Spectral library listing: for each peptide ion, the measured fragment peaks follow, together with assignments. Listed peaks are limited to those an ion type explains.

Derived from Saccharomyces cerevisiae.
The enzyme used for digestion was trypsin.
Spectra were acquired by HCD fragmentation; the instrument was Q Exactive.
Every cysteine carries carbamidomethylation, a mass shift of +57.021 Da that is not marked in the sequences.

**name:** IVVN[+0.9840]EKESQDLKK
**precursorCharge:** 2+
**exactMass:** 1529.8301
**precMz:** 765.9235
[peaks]
peak_mz:129.103; intensity:66; ion:y(1)-H2O
peak_mz:147.113; intensity:36; ion:y(1)
peak_mz:185.166; intensity:56; ion:a(2)
peak_mz:213.160; intensity:74; ion:b(2)
peak_mz:275.209; intensity:34; ion:y(2)
peak_mz:388.292; intensity:22; ion:y(3)
peak_mz:610.314; intensity:42; ion:y(10)(2+)
peak_mz:659.847; intensity:100; ion:y(11)(2+)
peak_mz:709.379; intensity:39; ion:y(12)(2+)
peak_mz:756.921; intensity:37; ion:precursor-H2O(2+)
peak_mz:847.455; intensity:32; ion:y(7)
peak_mz:1104.595; intensity:26; ion:y(9)
peak_mz:1143.564; intensity:22; ion:b(10)
peak_mz:1219.613; intensity:27; ion:y(10)
peak_mz:1256.649; intensity:20; ion:b(11)
peak_mz:1318.690; intensity:44; ion:y(11)
$$$$
Chance of being right: 99%

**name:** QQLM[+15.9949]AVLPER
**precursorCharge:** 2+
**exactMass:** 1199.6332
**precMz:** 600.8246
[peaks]
peak_mz:84.045; intensity:7; ion:imm. E-H2O
peak_mz:86.097; intensity:29; ion:imm. L/I
peak_mz:101.071; intensity:7; ion:a(1)
peak_mz:175.119; intensity:17; ion:y(1)
peak_mz:227.103; intensity:2; ion:int PE
peak_mz:239.114; intensity:14; ion:b(2)-H2O
peak_mz:240.098; intensity:19; ion:b(2)-NH3
peak_mz:257.125; intensity:15; ion:b(2)
peak_mz:261.127; intensity:5; ion:int LM[+15.9949]
peak_mz:318.147; intensity:3; ion:int M[+15.9949]AV
peak_mz:332.163; intensity:3; ion:int LM[+15.9949]A
peak_mz:352.199; intensity:6; ion:b(3)-H2O
peak_mz:353.182; intensity:22; ion:b(3)-NH3
peak_mz:370.211; intensity:6; ion:b(3)
peak_mz:384.185; intensity:5; ion:y(3)-NH3
peak_mz:401.215; intensity:57; ion:y(3)
peak_mz:416.225; intensity:5; ion:y(7)(2+)
peak_mz:431.233; intensity:3; ion:int LM[+15.9949]AV
peak_mz:472.769; intensity:6; ion:y(8)(2+)
peak_mz:497.277; intensity:2; ion:y(4)-NH3
peak_mz:499.234; intensity:3; ion:b(4)-H2O
peak_mz:500.218; intensity:23; ion:b(4)-NH3
peak_mz:514.300; intensity:45; ion:y(4)
peak_mz:571.253; intensity:16; ion:b(5)-NH3
peak_mz:591.820; intensity:100; ion:precursor-H2O(2+)
peak_mz:613.367; intensity:23; ion:y(5)
peak_mz:669.339; intensity:3; ion:b(6)-H2O
peak_mz:670.328; intensity:6; ion:b(6)-NH3
peak_mz:684.406; intensity:40; ion:y(6)
peak_mz:687.354; intensity:2; ion:b(6)
peak_mz:767.441; intensity:15; ion:y(7)-CH4SO
peak_mz:782.420; intensity:3; ion:b(7)-H2O
peak_mz:831.439; intensity:17; ion:y(7)
peak_mz:880.523; intensity:19; ion:y(8)-CH4SO
peak_mz:944.525; intensity:23; ion:y(8)
$$$$
Chance of being right: 99%

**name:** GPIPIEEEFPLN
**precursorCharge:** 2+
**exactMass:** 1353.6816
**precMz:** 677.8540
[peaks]
peak_mz:120.081; intensity:39; ion:imm. F
peak_mz:127.087; intensity:10; ion:a(2)
peak_mz:133.061; intensity:100; ion:y(1)
peak_mz:155.082; intensity:39; ion:b(2)
peak_mz:183.149; intensity:46; ion:int PI-CO
peak_mz:211.145; intensity:58; ion:int PI
peak_mz:240.171; intensity:12; ion:a(3)
peak_mz:245.129; intensity:5; ion:int FP
peak_mz:246.145; intensity:12; ion:y(2)
peak_mz:268.166; intensity:11; ion:b(3)
peak_mz:326.171; intensity:15; ion:y(3)-NH3
peak_mz:340.186; intensity:18; ion:int PIE
peak_mz:343.198; intensity:79; ion:y(3)
peak_mz:388.139; intensity:7; ion:int EEE
peak_mz:421.278; intensity:4; ion:int PIPI
peak_mz:469.232; intensity:19; ion:int PIEE
peak_mz:478.302; intensity:13; ion:b(5)
peak_mz:490.267; intensity:9; ion:y(4)
peak_mz:598.272; intensity:25; ion:int PIEEE
peak_mz:607.344; intensity:5; ion:b(6)
peak_mz:718.373; intensity:8; ion:b(7)-H2O
peak_mz:736.390; intensity:5; ion:b(7)
peak_mz:745.339; intensity:27; ion:int PIEEEF
peak_mz:865.427; intensity:27; ion:b(8)
peak_mz:984.501; intensity:12; ion:a(9)
peak_mz:1012.499; intensity:62; ion:b(9)
peak_mz:1222.636; intensity:8; ion:b(11)
$$$$
Chance of being right: 90%

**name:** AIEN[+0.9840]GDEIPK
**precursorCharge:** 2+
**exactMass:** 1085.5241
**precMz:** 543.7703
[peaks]
peak_mz:84.045; intensity:6; ion:imm. E-H2O
peak_mz:84.082; intensity:5; ion:imm. K-NH3
peak_mz:86.097; intensity:56; ion:imm. L/I
peak_mz:102.056; intensity:8; ion:imm. E
peak_mz:129.103; intensity:10; ion:y(1)-H2O
peak_mz:130.087; intensity:2; ion:y(1)-NH3
peak_mz:147.113; intensity:8; ion:y(1)
peak_mz:157.134; intensity:100; ion:a(2)
peak_mz:185.129; intensity:37; ion:b(2)
peak_mz:215.139; intensity:4; ion:int IE-CO
peak_mz:226.155; intensity:4; ion:y(2)-H2O
peak_mz:243.132; intensity:3; ion:int IE
peak_mz:244.166; intensity:40; ion:y(2)
peak_mz:245.076; intensity:2; ion:int EN[+0.9840]
peak_mz:314.172; intensity:2; ion:b(3)
peak_mz:357.250; intensity:4; ion:y(3)
peak_mz:417.125; intensity:4; ion:int EN[+0.9840]GD
peak_mz:486.295; intensity:4; ion:y(4)
peak_mz:601.319; intensity:2; ion:y(5)
peak_mz:658.343; intensity:6; ion:y(6)
peak_mz:773.368; intensity:17; ion:y(7)
peak_mz:884.402; intensity:9; ion:y(8)-H2O
peak_mz:902.411; intensity:34; ion:y(8)
$$$$
Chance of being right: 99%